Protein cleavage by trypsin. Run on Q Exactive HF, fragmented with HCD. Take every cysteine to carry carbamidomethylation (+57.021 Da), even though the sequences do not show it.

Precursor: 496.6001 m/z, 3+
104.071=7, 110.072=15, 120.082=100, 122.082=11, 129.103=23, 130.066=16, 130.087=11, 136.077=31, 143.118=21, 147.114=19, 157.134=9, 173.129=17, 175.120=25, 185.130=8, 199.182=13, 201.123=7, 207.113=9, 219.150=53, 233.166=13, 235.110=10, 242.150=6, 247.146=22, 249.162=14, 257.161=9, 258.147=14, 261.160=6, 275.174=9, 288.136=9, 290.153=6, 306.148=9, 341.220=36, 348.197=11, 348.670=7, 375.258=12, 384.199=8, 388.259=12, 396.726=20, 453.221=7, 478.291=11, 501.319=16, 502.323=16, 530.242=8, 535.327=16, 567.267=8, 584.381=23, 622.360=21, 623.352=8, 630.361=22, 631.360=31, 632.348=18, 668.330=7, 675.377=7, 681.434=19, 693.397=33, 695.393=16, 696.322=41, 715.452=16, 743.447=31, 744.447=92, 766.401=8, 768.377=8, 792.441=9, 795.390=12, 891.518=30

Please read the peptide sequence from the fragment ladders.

The precursor sits at m/z 496.6001 with charge 3+, so the neutral mass is 1486.778 Da.

Reading the y ions from the C-terminus, with water plus a proton (19.018) as the start:
y1 147.114: +128.096 = K
y2 275.174: +128.060 = Q
y3 388.259: +113.085 = L/I
y4 535.327: +147.068 = F
y5 622.360: +87.033 = S
y6 693.397: +71.037 = A
What is left from the last y ion to MH+: 794.39 = an unassigned stretch

The b ladder begins at 1.007 (a proton) and is read from the N-terminus:
b? 290.153: +289.146 = an unassigned stretch
b? 453.221: +163.068 = Y
b? 696.322: +243.101 = perhaps D + Q, or E + N, or G + W (order unknown)
b? 795.390: +99.068 = V

Putting the steps together: (289.146 Da)Y(243.101 Da)VASFLQK. This is not a full sequence. L is written for L/I.

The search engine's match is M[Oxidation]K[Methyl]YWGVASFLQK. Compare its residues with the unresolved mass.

289.146 = M[Oxidation]K[Methyl] (calculated 289.146)
243.101 = WG (calculated 243.101)
Calculated mass 1486.764 Da; observed 1486.778 Da.

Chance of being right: 0.90
Assigned peaks:
- 147.114: y1 +K
- 275.174: y2 +Q
- 388.259: y3 +L
- 535.327: y4 +F
- 622.360: y5 +S
- 693.397: y6 +A
- 290.153: b2 +M[Oxidation]K[Methyl]
- 453.221: b3 +Y
- 696.322: b5 +WG
- 795.390: b6 +V
- 129.103: y1-H2O
- 130.087: y1-NH3
- 257.161: y2-H2O
- 258.147: y2-NH3
- 668.330: a5
- 288.136: internal-ASF-H2O
- 306.148: internal-ASF
- 348.197: internal-SFL
- 120.082: imm(F)
- 136.077: imm(Y)